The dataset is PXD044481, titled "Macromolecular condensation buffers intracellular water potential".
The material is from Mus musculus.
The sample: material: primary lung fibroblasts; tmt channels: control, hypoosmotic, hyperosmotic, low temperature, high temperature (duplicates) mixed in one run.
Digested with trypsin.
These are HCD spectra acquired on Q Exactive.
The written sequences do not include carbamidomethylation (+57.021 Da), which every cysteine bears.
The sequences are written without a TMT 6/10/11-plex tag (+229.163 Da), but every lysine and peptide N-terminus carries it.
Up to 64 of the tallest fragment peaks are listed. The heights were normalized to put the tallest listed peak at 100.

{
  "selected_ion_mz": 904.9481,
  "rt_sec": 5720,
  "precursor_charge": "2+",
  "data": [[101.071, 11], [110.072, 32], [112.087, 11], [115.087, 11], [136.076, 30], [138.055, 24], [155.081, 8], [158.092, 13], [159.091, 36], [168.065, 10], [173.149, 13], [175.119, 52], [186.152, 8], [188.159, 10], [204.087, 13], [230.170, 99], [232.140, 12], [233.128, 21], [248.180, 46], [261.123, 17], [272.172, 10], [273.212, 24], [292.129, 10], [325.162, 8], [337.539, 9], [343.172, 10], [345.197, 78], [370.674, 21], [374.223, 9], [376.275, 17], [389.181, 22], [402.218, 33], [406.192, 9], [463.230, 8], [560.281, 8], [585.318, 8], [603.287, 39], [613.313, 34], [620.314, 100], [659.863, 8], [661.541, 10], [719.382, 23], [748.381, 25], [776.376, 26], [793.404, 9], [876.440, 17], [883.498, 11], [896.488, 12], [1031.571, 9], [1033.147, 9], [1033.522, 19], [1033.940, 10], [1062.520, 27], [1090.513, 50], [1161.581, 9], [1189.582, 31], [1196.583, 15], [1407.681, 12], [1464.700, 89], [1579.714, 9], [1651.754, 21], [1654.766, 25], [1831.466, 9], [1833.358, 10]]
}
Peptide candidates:
- DGPNYQWVPYQGR - 99%
PTMs: only the fixed ones
Monoisotopic mass: 1807.8845 Da
Mass error: -1.6 ppm
Backbone bonds with an ion: 8 of 12
Protein: Semaphorin-3A (Sema3a, O08665)
Organism: Mus musculus
Matched peaks:
101.071	Q immonium
112.087	R-NH3 immonium
136.076	Y immonium
155.081	GP internal
158.092	y1-NH3
159.091	W immonium
175.119	y1
230.170	intact tag
232.140	y2
233.128	PY-CO internal
261.123	PY internal
292.129	YQ internal
343.172	y3-NH3
345.197	b1
374.223	a2
389.181	PYQ internal
402.218	b2
585.318	a4
603.287	y5-NH3
613.313	b4
620.314	y5
719.382	y6
748.381	a5
776.376	b5
1033.522	y8
1062.520	a7
1090.513	b7
1161.581	a8
1189.582	b8
1196.583	y9
1407.681	y11
1464.700	y12